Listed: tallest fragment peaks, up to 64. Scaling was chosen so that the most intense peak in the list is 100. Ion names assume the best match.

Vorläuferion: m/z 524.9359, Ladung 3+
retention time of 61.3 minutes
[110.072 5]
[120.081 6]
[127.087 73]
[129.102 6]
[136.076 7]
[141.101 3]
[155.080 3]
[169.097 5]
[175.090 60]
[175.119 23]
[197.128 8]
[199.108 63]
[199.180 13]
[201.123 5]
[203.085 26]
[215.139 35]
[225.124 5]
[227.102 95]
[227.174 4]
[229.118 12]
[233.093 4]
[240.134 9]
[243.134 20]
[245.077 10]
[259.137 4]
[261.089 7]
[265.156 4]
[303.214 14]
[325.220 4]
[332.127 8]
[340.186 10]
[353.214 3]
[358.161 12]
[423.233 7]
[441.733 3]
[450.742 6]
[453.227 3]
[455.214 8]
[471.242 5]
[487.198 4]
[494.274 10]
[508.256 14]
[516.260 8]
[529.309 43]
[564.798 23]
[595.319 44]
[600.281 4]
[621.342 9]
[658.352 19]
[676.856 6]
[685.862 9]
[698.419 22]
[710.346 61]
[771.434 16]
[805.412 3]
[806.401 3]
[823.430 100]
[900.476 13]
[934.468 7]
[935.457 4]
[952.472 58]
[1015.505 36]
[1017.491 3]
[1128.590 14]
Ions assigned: {"175.119": "y1", "303.214": "y2", "529.309": "y4", "265.156": "y4 2+", "658.352": "y5", "771.434": "y6", "900.476": "y7", "450.742": "y7 2+", "1015.505": "y8", "508.256": "y8 2+", "1128.590": "y9", "564.798": "y9 2+", "621.342": "y10 2+", "685.862": "y11 2+", "203.085": "b2", "332.127": "b3", "441.733": "y7-H2O 2+", "676.856": "y11-H2O 2+", "175.090": "a2", "340.186": "int. LEP", "358.161": "int. IDE", "471.242": "int. EIID"}
Likeliest peptide: AMEIIDELEPEKR
Estimated probability: 99%
Also possible: none
Modifications: none
Elemental formula: C67H113N17O24S
Precursor mass error: -0.4 ppm
Intensity explained: 33%
Backbone bonds with an ion: 10 of 12
Protein: Anthranilate synthase component 1 (trpE, A1B3Y0)
Protein positions: 413-425
Species: Paracoccus denitrificans

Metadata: The specimen is from Paracoccus denitrificans SD1. The study asks which enzymes let Paracoccus denitrificans grow on the PET monomer ethylene glycol. Label-free whole-cell proteomics compared cells grown on ethylene glycol with cells grown on glyoxylate, and also profiled laboratory-evolved strains grown on ethylene glycol. Protease used: trypsin. Setup: Orbitrap Exploris 480, HCD.